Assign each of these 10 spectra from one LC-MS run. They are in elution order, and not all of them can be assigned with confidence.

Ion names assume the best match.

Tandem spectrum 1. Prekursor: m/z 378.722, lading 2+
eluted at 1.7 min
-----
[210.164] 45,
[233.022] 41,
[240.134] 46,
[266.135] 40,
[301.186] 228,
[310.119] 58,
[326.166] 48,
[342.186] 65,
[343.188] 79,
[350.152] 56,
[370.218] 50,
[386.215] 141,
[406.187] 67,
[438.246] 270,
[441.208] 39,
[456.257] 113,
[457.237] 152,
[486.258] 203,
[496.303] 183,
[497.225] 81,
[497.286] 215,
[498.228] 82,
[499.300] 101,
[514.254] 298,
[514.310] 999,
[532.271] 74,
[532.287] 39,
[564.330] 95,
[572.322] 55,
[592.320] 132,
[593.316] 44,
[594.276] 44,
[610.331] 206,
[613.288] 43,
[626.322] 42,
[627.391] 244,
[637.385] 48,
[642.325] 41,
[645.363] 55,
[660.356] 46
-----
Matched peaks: 301.186 y3 +PGK; 514.310 y5 +GR; 627.391 y6 +L; 456.257 b4; 610.331 b6 +PG; 497.286 y5-NH3; 438.246 b4-H2O; 592.320 b6-H2O
Candidate: ELGRPGK
ID confidence: 0.35
Alternative assignments: EIGRPGK [0.35]; another sequence or form [0.30]

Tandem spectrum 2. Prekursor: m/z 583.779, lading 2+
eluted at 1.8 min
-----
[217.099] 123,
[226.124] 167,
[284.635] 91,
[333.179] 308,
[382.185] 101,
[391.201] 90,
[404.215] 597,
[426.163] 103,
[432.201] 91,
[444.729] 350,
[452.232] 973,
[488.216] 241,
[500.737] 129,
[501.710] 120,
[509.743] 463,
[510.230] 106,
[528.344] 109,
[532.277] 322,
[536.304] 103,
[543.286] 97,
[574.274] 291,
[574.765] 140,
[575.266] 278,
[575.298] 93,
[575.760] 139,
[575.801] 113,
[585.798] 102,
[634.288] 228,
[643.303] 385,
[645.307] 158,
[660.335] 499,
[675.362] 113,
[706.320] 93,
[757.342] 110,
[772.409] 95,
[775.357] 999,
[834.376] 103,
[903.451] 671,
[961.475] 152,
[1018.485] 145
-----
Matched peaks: no ion series assigned
Candidate: unidentified

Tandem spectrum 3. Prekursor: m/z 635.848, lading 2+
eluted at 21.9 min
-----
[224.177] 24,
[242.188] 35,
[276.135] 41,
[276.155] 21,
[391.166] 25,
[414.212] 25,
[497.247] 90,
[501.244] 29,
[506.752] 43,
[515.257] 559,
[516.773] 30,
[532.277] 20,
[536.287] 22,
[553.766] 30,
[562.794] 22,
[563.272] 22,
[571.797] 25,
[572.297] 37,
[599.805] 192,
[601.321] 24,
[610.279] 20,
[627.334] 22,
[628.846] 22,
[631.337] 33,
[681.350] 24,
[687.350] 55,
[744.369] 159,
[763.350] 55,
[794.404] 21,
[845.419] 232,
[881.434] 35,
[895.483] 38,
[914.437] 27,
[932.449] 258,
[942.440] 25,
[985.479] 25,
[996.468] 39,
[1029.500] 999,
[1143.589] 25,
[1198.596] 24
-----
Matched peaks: 501.244 y3 +YYR; 687.350 y5 +SV; 744.369 y6 +G; 845.419 y7 +T; 932.449 y8 +S; 1029.500 y9 +P; 515.257 y9²⁺; 571.797 y10²⁺ +I; 242.188 b2 +KI; 414.212 y7-H2O²⁺; 914.437 y8-H2O; 562.794 y10-H2O²⁺; 224.177 b2-H2O; 627.334 precursor-NH3²⁺
Candidate: KIPSTGSVYYR
ID confidence: 0.98
Modifications: none; Explained intensity: 72%; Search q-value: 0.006

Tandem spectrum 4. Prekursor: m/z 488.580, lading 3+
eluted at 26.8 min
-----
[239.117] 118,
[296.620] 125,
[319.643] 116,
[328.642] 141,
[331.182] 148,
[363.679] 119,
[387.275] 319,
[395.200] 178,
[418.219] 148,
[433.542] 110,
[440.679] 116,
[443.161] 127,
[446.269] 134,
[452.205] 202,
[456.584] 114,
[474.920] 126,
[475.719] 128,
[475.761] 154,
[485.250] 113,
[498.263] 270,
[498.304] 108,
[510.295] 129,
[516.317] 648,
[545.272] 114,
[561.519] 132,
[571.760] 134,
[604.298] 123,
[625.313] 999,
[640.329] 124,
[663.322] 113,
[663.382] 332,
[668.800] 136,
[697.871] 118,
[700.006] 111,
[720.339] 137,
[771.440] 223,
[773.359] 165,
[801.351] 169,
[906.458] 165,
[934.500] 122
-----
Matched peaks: 387.275 y3 +IVR; 516.317 y4 +E; 663.382 y5 +F; 906.458 y7 +NE; 395.200 b3 +KEH; 801.351 b6 +YNE; 498.304 y4-H2O; 773.359 a6
Candidate: KEHYNEFEIVR
ID confidence: 0.85
Alternative assignments: another sequence or form [0.15]
Modifications: none; Explained intensity: 29%; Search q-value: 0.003

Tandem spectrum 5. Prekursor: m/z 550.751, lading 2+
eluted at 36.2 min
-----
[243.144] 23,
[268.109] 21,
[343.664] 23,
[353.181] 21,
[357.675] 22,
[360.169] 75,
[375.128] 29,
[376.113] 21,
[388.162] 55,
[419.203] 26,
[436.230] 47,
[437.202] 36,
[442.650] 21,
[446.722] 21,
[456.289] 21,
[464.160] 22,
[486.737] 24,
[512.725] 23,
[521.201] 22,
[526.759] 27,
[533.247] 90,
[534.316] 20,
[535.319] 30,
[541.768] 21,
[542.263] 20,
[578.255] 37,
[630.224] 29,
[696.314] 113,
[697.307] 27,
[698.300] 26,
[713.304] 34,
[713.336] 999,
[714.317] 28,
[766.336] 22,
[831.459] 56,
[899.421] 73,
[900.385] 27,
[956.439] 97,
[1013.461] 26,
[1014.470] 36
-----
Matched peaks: 436.230 y3 +NFR; 713.336 y5 +YN; 899.421 y6 +W; 956.439 y7 +G; 1013.461 y8 +G; 388.162 b4; 419.203 y3-NH3; 533.247 y4-NH3; 696.314 y5-NH3; 360.169 a4
Candidate: SGGWYNNFR
ID confidence: 0.95
Modifications: none; Explained intensity: 67%; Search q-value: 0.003

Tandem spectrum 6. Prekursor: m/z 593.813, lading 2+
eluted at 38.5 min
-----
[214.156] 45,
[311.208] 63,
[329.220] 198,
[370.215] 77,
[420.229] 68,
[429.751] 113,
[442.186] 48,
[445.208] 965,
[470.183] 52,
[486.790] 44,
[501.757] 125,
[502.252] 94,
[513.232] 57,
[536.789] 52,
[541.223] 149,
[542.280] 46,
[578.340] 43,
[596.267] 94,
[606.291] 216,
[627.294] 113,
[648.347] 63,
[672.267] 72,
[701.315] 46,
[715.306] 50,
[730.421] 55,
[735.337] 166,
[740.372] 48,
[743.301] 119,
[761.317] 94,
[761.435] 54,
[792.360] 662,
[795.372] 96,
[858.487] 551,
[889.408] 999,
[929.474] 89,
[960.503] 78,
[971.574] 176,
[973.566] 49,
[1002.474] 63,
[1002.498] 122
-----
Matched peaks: 420.229 y4; 606.291 y6 +GE; 735.337 y7 +E; 792.360 y8 +G; 889.408 y9 +P; 445.208 y9²⁺; 1002.498 y10 +L; 501.757 y10²⁺; 541.223 internal PGEGEA
Candidate: ALLPGEGEAMAK
ID confidence: 0.98
Modifications: none; Explained intensity: 55%; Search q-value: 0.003

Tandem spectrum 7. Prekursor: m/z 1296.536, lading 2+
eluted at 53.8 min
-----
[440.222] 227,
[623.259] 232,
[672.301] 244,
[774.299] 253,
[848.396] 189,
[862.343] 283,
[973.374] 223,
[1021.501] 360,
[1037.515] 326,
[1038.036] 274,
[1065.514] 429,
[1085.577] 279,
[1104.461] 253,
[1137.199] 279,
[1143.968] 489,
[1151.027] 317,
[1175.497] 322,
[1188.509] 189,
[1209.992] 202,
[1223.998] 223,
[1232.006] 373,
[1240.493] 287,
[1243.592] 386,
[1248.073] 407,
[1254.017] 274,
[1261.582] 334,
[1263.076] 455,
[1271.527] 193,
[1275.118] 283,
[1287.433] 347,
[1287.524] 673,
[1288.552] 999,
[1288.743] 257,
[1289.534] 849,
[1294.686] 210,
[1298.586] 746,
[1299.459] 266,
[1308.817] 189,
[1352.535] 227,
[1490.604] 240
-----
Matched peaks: no ion series assigned
Candidate: no reliable match

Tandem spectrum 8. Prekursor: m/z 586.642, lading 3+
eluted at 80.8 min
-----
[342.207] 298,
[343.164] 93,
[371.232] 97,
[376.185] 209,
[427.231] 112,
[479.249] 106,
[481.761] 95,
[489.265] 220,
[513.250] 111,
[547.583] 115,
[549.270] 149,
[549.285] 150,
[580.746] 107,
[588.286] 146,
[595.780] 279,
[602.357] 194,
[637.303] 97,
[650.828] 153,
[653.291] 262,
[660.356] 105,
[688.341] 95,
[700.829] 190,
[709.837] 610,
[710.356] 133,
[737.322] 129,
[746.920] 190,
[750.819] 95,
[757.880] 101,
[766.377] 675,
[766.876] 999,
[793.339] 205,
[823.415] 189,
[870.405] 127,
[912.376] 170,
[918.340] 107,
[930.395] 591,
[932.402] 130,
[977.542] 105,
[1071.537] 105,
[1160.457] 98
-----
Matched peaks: no ion series assigned
Candidate: not identified

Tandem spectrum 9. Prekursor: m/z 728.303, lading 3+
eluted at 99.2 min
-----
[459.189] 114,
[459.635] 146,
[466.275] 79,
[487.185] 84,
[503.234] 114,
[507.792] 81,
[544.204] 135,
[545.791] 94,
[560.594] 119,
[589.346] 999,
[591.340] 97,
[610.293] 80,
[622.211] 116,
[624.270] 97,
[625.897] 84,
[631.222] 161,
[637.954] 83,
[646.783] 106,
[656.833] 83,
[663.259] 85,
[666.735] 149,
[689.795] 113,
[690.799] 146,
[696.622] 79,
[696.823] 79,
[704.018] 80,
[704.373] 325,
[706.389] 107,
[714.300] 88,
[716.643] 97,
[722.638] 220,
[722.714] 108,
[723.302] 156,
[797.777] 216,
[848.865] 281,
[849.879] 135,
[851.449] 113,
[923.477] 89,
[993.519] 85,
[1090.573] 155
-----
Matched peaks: no ion series assigned
Candidate: unidentified

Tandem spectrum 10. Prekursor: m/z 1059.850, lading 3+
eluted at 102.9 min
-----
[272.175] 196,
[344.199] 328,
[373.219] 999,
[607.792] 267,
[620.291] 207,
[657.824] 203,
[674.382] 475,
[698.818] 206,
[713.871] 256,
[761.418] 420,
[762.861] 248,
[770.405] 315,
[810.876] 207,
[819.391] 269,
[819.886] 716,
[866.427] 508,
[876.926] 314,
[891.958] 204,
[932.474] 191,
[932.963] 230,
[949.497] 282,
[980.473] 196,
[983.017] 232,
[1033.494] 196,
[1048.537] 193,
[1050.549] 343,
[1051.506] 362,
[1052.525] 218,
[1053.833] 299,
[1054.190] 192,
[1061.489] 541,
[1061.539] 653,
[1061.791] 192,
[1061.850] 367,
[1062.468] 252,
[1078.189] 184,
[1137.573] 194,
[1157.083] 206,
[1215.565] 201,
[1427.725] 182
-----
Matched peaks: no ion series assigned
Candidate: no reliable match

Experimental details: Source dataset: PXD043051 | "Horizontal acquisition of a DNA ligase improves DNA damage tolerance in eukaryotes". Organism(s): Adineta vaga. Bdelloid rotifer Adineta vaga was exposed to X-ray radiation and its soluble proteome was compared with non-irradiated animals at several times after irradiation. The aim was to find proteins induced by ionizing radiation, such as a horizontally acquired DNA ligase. Experimental condition: material: whole animal soluble protein extract. For digestion, trypsin was used. Instrument: timsTOF Pro.